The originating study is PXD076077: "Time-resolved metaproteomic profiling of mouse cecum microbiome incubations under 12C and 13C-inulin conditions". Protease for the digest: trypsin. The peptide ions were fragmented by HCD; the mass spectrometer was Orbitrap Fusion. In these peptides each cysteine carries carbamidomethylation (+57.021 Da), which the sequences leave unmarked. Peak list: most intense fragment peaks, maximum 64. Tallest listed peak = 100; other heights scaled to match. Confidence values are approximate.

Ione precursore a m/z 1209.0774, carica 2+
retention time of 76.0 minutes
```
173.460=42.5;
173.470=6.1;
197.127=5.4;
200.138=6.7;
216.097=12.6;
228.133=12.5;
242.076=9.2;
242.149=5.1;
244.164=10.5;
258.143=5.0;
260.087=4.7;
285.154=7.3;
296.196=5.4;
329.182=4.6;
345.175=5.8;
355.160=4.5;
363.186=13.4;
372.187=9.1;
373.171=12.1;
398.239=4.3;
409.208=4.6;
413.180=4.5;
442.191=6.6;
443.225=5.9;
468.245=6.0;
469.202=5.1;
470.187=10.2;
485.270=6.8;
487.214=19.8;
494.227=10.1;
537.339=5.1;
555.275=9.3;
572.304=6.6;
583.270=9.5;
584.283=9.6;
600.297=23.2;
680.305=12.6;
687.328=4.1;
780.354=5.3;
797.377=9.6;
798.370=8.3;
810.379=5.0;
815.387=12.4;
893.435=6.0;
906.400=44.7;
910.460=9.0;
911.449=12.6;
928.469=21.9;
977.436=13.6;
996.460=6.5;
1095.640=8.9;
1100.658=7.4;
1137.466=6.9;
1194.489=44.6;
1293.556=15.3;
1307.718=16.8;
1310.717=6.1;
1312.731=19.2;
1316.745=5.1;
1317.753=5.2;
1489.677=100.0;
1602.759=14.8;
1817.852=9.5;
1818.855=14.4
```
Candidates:
1) DSGLNISQLPVVGCAPEWMSEK [confident, 99%]
Modified residues: only the fixed ones
Calculated monoisotopic mass: 2416.1403 Da
Explained intensity: 75%
Bond coverage: 15 of 21
Measured neutral mass: 2416.140 Da
Order not shown by the fragments: D1-G3, P10-V11, P16-E17, S20-K22
Annotated peaks: 197.127 internal PV, 200.138 internal LN-CO, 216.097 internal SQ, 228.133 internal LN, 242.076 b3-H2O, 242.149 internal QL, 258.143 y2-H2O, 260.087 b3, 285.154 internal GLN, 296.196 internal PVV, 329.182 internal ISQ, 345.175 y3-H2O, 355.160 b4-H2O, 363.186 y3, 372.187 internal SGLN, 373.171 b4, 398.239 internal GLNI, 413.180 internal PEW, 443.225 internal NISQ, 469.202 b5-H2O, 470.187 b5-NH3, 487.214 b5, 494.227 y4, 572.304 a6, 583.270 b6-NH3, 584.283 internal PVVGCA, 600.297 b6, 680.305 y5, 687.328 b7, 797.377 b8-H2O, 815.387 b8, 906.400 y7, 910.460 b9-H2O, 911.449 b9-NH3, 928.469 b9, 977.436 y8, 1137.466 y9, 1194.489 y10, 1293.556 y11, 1489.677 y13, 1602.759 y14, 1817.852 y16, 1818.855 y16 13C